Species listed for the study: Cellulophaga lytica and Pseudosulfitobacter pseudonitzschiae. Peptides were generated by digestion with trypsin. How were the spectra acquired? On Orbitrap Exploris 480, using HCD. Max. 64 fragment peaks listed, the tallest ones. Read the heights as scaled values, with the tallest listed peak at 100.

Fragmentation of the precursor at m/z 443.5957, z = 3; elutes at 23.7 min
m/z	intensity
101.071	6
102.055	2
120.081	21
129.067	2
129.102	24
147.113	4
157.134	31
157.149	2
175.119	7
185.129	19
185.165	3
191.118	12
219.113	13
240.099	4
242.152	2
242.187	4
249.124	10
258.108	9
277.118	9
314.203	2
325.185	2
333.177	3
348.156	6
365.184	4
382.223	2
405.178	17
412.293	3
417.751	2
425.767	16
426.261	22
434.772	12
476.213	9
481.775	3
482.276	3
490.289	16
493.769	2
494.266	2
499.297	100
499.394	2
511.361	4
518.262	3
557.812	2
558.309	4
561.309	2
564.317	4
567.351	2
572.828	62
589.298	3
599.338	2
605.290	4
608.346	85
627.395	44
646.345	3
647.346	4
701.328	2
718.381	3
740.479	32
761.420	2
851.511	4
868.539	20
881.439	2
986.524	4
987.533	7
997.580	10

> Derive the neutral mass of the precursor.
The calculation (m/z − 1.00728) × 3 returns 1327.765 Da.

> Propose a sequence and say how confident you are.
- IAFEQIKPQVR [confident, 99%]

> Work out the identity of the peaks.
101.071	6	imm Q
102.055	2	imm E
120.081	21	imm F
129.067	2	none
129.102	24	none
147.113	4	none
157.134	31	a2
157.149	2	none
175.119	7	y1
185.129	19	b2
185.165	3	none
191.118	12	internal AF-CO
219.113	13	internal AF
240.099	4	internal EQ-H2O
242.152	2	internal QI
242.187	4	internal IK
249.124	10	internal FE-CO
258.108	9	internal EQ
277.118	9	internal FE
314.203	2	y5^2+
325.185	2	internal PQV
333.177	3	none
348.156	6	internal AFE
365.184	4	none
382.223	2	y9^3+
405.178	17	internal FEQ
412.293	3	none
417.751	2	none
425.767	16	none
426.261	22	y7-NH3^2+
434.772	12	y7^2+
476.213	9	internal AFEQ
481.775	3	none
482.276	3	y4-NH3
490.289	16	y8-H2O^2+
493.769	2	none
494.266	2	none
499.297	100	y4
499.394	2	none
511.361	4	none
518.262	3	internal FEQI
557.812	2	none
558.309	4	none
561.309	2	none
564.317	4	y9-NH3^2+
567.351	2	none
572.828	62	y9^2+
589.298	3	b5
599.338	2	y10-H2O^2+
605.290	4	none
608.346	85	y10^2+
627.395	44	y5
646.345	3	none
647.346	4	none
701.328	2	none
718.381	3	none
740.479	32	y6
761.420	2	none
851.511	4	y7-NH3
868.539	20	y7
881.439	2	none
986.524	4	none
987.533	7	none
997.580	10	y8